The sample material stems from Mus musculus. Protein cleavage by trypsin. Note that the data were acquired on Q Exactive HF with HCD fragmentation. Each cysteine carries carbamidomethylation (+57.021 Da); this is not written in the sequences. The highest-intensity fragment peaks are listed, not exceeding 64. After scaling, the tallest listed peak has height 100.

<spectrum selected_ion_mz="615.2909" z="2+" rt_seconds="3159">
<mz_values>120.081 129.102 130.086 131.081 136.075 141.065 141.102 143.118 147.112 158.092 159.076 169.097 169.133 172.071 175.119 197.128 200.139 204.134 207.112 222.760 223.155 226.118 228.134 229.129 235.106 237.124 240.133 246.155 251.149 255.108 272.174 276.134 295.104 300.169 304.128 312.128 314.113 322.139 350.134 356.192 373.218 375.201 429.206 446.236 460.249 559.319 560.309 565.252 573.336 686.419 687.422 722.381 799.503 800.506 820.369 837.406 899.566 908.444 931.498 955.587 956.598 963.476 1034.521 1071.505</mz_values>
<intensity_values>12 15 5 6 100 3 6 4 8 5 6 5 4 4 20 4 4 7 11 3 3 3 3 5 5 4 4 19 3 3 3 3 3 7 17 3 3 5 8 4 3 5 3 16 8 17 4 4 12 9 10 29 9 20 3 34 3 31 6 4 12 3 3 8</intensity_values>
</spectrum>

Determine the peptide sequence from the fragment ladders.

The precursor's neutral mass is 1228.567 Da, given m/z 615.2909 and charge 2+.

In the y series, reading runs from the C-terminus and begins at water plus a proton (19.018):
y1 175.119: +156.101 = R
y2 246.155: +71.036 = A
y3 375.201: +129.046 = E
y4 446.236: +71.035 = A
y5 559.319: +113.083 = L/I
y6 722.381: +163.062 = Y
y7 837.406: +115.025 = D
y8 908.444: +71.038 = A
y9 1071.505: +163.061 = Y
Between the last y ion and the whole peptide (MH+): 158.07 = a gap that fits A + S, or G + T (order open)

b series, reading in from the N-terminus, initial value a proton (1.007):
b2 159.076: +158.069 = a gap that fits A + S, or G + T (order open)
b3 322.139: +163.063 = Y

These singly charged ions give only part of the sequence: {158.069}YADYLAEAR. L stands for leucine or isoleucine, which have the same mass.

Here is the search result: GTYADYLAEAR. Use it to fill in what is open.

GT weighs 158.069, for the gap of 158.069.
Calculated mass 1228.572 Da; observed 1228.567 Da.

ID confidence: confident, 99%
Fragment matches: 131.08 [a2] | 136.08 [immonium Y] | 141.07 [b2-H2O] | 158.09 [y1-NH3] | 159.08 [b2] | 175.12 [y1] | 207.11 [internal-YA-CO] | 229.13 [y2-NH3] | 235.11 [internal-YA] | 246.16 [y2] | 304.13 [b3-H2O] | 322.14 [b3] | 350.13 [internal-YAD] | 375.20 [y3] | 429.21 [y4-NH3] | 446.24 [y4] | 559.32 [y5] | 722.38 [y6] | 837.41 [y7] | 908.44 [y8] | 1071.51 [y9]